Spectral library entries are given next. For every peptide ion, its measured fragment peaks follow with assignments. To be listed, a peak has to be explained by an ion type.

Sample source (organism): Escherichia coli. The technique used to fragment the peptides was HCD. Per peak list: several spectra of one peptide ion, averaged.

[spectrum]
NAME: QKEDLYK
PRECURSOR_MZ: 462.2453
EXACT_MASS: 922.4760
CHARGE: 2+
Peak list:
229.118; 1.20% [internal DL]
239.150; 14.81% [b2-H2O]
240.134; 20.04% [b2-NH3]
245.076; 3.91% [internal ED]
258.145; 1.52% [internal KE]
292.165; 4.69% [y2-H2O]
310.176; 31.40% [y2]
340.150; 1.66% [internal EDL-H2O]
358.160; 8.07% [internal EDL]
368.192; 2.33% [b3-H2O]
369.177; 7.86% [b3-NH3]
389.702; 2.93% [y6-NH3++]
398.219; 3.76% [y6++]
423.261; 17.71% [y3]
453.240; 87.30% [parent-H2O++]
453.735; 100.00% [parent-NH3++]
483.219; 14.53% [b4-H2O]
484.204; 19.38% [b4-NH3]
521.222; 1.07% [internal EDLY]
538.287; 15.42% [y4]
596.304; 13.26% [b5-H2O]
597.291; 11.90% [b5-NH3]
649.320; 9.05% [y5-H2O]
667.329; 38.06% [y5]
759.367; 21.17% [b6-H2O]
777.371; 4.19% [b6]
795.428; 6.00% [y6]
Conf.: 99%

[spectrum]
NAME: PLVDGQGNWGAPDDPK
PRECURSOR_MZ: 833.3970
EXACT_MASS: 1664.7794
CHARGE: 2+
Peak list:
183.149; 36.40% [a2]
211.144; 47.90% [b2]
226.155; 10.57% [y2-H2O]
244.165; 100.00% [y2]
310.212; 11.78% [b3]
359.193; 5.08% [y3]
425.239; 18.62% [b4]
553.260; 3.20% [y5-H2O]
571.273; 43.73% [y5]
610.320; 5.98% [b6]
642.312; 4.71% [y6]
699.332; 16.78% [y7]
764.353; 2.55% [b8-NH3]
781.383; 5.33% [b8]
824.390; 3.79% [parent-H2O++]
824.887; 5.28% [parent-NH3++]
885.404; 9.31% [y8]
950.441; 2.97% [b9-NH3]
967.465; 5.28% [b9]
1007.458; 2.86% [b10-NH3]
1024.482; 2.70% [b10]
1056.474; 13.05% [y10]
1067.532; 2.29% [a11]
1077.513; 2.84% [b11-H2O]
1078.503; 7.09% [b11-NH3]
1095.525; 9.92% [b11]
1241.557; 11.73% [y12]
1356.585; 14.34% [y13]
1405.607; 3.67% [b14-NH3]
1422.628; 20.40% [b14]
1455.649; 9.67% [y14]
Conf.: 99%

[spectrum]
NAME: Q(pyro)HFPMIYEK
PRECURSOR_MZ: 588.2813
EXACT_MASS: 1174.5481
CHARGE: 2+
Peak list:
84.045; 6.93% [a1]
84.081; 13.39% [K-NH3 immonium]
86.097; 42.75% [L/I immonium]
102.055; 4.04% [E immonium]
104.053; 3.38% [M immonium]
110.071; 13.82% [H immonium]
120.081; 14.31% [F immonium]
129.102; 17.93% [y1-H2O]
130.086; 10.83% [y1-NH3]
136.076; 16.35% [Y immonium]
147.113; 15.70% [y1]
221.103; 30.91% [a2]
229.100; 7.57% [internal PM]
249.098; 100.00% [b2]
258.144; 9.53% [y2-H2O]
276.155; 5.85% [y2]
342.184; 7.13% [internal PMI]
368.171; 2.97% [a3]
396.167; 17.19% [b3]
439.217; 11.04% [y3]
493.220; 4.16% [b4]
505.252; 2.33% [internal PMIY]
552.302; 3.74% [y4]
624.256; 4.20% [b5]
780.393; 19.69% [y6]
927.461; 4.82% [y7]
Conf.: 99%